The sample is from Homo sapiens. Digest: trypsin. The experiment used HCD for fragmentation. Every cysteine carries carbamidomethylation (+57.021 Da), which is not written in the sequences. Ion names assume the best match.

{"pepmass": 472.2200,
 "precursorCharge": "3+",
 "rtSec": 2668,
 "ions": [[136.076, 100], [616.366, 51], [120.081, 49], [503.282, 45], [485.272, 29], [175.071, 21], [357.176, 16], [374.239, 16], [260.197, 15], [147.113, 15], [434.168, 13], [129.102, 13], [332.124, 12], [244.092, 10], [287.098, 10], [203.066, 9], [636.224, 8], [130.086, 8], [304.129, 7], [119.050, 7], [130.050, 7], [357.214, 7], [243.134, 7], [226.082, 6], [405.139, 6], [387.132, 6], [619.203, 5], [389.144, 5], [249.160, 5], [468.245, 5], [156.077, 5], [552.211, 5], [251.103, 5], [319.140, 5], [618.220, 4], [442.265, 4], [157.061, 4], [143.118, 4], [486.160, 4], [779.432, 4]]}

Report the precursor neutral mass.
1413.638 Da, where the mass equals 3 times (m/z − 1.00728).

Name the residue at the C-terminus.
Lysine (K)

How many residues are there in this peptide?
Peptide length = 12 residues.

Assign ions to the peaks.
147.113: y1 +K, 260.197: y2 +L, 374.239: y3 +N, 503.282: y4 +E, 616.366: y5 +I, 779.432: y6 +Y, 203.066: b2 +DS, 636.224: b6, 129.102: y1-18, 130.086: y1-17, 357.214: y3-17, 485.272: y4-18, 332.124: b3-18, 389.144: b4-18, 618.220: b6-18, 619.203: b6-17, 175.071: a2, 226.082: EN-18 internal, 243.134: IE internal, 244.092: EN internal, 287.098: GND internal, 319.140: FGN internal, 357.176: IEN internal, 434.168: FGND internal, 120.081: imm F, 136.076: imm Y

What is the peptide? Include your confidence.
{"DSFGNDYIENLK": "99%"}

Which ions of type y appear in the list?
y1, y2, y3, y4, y5 and y6.

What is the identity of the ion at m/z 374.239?
It is y3 at m/z 374.239: the last 3 residues (NLK), charge 1+.

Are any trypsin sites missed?
It has none.